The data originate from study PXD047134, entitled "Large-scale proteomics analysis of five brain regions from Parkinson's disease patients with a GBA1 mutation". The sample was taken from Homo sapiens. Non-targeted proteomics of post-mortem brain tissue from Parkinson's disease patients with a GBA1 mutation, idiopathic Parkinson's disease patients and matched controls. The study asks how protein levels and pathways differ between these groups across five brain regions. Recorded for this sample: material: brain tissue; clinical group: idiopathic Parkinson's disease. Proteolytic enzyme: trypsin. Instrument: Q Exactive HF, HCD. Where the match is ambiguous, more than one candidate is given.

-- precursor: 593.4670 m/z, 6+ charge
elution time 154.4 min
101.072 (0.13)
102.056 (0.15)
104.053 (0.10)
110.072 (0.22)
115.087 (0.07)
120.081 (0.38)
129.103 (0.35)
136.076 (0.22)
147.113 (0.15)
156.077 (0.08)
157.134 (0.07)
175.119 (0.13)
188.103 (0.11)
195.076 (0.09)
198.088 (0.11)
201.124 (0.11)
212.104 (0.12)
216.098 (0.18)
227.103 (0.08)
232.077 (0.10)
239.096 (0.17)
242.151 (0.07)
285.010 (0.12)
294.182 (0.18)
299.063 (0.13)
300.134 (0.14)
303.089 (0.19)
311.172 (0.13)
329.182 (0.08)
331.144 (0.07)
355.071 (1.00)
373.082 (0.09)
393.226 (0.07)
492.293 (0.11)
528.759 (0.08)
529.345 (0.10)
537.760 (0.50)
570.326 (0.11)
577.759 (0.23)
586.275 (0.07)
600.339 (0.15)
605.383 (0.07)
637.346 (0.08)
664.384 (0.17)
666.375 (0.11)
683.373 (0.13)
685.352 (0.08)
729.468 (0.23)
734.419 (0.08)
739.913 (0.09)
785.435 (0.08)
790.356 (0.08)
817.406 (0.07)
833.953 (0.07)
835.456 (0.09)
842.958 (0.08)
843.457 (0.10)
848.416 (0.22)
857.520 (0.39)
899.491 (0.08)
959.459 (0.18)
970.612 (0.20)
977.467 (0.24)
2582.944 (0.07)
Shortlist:
1) AC(cam)VVHGSDLKDMTSEQLDEILKNHTEIVFAR - 0.90
Mods: carbamidomethylation on C2
Elemental formula: C152H247N43O51S2
Error: +2.4 ppm
Cleavages seen: 12 of 30
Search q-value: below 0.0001
Source protein: Sodium/potassium-transporting ATPase subunit alpha-2 (ATP1A2, P50993)
Position in protein: 659-689
Protein's organism: Homo sapiens
Neutral mass: 3554.758 Da
Fragment assignments:
120.08	Imm-F
110.07	Imm-H
664.38	y11++
102.06	Imm-E
175.12	y1
101.07	Imm-Q
492.29	y4
843.46	y14++ isotope
104.05	Imm-M
232.08	b2
835.46	y7
785.44	y13++
899.49	y15++
842.96	y14++
734.42	y6
605.38	y5
331.14	b3
393.23	y3
833.95	y14-H2O++